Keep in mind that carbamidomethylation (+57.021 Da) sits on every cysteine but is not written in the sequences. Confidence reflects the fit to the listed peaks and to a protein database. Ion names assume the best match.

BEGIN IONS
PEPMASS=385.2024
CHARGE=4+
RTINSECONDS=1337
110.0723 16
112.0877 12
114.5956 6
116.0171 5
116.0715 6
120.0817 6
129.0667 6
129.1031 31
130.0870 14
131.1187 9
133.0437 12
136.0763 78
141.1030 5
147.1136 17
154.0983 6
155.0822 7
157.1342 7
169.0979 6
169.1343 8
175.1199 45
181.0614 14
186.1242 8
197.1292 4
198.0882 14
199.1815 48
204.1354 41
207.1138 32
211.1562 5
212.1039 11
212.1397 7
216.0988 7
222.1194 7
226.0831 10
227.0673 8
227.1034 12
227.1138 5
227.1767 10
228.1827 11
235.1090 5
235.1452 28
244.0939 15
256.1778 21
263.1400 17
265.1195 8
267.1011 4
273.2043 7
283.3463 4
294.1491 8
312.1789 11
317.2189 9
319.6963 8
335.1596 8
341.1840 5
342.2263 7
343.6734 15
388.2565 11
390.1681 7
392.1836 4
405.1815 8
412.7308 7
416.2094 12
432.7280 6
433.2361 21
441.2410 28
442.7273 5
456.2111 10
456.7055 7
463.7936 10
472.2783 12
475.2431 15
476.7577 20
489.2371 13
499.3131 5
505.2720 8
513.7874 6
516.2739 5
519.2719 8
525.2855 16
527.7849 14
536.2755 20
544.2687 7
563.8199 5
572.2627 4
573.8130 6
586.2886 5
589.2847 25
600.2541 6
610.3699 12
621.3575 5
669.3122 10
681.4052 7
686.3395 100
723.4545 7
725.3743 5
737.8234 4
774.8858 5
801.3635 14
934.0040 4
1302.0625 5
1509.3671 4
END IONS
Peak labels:
mz,ion
136.0763,imm(Y)
175.1199,y1
235.1452,a2
441.2410,y8++
476.7577,y9++
263.1400,b2
525.2855,y10++
110.0723,imm(H)
244.0939,internal GGE
489.2371,b4
112.0877,imm(R-NH3)
226.0831,internal GGE-H2O
319.6963,y5++
390.1681,internal YEP
412.7308,y7++
432.7280,y8-NH3++
573.8130,y11++
621.3575,y5-NH3
586.2886,b5
392.1836,b3
Likeliest peptide: VYEPPAGGEGHLRR
Est. probability: 99%
Competing matches: none
Elemental formula: C67H104N22O20
Calculated mass: 1536.7797 Da
Explained intensity: 28%
Cleavages seen: 8 of 13
From protein: Tumor necrosis factor ligand superfamily member 10 (A0A8C4H9Z6)
Position in protein: 99-112
Species: Dicentrarchus labrax
Order taken from the database: V1-Y2, G8-E9, G10-R13

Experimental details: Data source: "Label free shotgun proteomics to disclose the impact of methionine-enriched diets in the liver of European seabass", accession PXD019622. The analysed material came from Dicentrarchus labrax. The proteins underwent trypsin digestion. Run on Q Exactive.